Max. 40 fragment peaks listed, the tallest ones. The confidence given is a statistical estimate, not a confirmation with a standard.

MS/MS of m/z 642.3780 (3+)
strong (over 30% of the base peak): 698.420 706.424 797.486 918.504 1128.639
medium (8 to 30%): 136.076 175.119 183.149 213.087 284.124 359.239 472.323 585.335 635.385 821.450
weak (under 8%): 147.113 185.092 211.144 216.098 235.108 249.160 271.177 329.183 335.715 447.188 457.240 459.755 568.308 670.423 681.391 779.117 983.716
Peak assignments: y1 +R (175.119), y3 +AL (359.239), y4 +L (472.323), y5 +Y (635.385), y6 +A (706.424), y7 +D (821.450), y8 +P (918.504), y8++ (459.755), y10 +PI (1128.639), b5 (585.335), b6 +L (698.420), b7 +V (797.486), y2-NH3 (271.177), b5-NH3 (568.308), b6-NH3 (681.391), a6 (670.423), int PI-CO (183.149), int PD-CO (185.092), int PI (211.144), int PD (213.087), int QS (216.098), int AY (235.108), int PDA (284.124), int IQS (329.183), int PDAY (447.188), int IQSQ (457.240), Imm-Y (136.076)
Call: KIQSQLVPIPDAYLALR
Match probability: 0.99
Modifications: none
Formula: C89H149N23O24
Monoisotopic mass: 1924.1146 Da
Error: -1.3 ppm
Matched intensity: 97%
Bond coverage: 10 of 16
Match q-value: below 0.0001
Protein: Alpha-mannosidase (KK1_041802, A0A151R392)
Species: Cajanus cajan
Observed mass: 1924.112 Da

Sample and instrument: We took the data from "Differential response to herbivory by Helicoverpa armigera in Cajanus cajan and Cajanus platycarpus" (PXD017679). The sample originates from Cajanus cajan. Experimental condition: material: leaf. The sample was digested using trypsin. Tandem mass spectra were obtained on Q Exactive HF.